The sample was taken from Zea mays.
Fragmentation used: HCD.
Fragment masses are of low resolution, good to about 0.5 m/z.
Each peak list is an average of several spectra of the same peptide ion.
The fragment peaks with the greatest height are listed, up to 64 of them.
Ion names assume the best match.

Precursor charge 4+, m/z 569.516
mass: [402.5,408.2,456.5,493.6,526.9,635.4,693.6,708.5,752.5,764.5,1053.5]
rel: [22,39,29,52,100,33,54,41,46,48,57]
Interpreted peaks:
mz,ion
408.2,b_3
526.9,b_9++
Top hit: RHNLDDMAVM[Oxidation]TGGEVISEER [50%] or RHNLDDM[Oxidation]AVMTGGEVISEER [10%]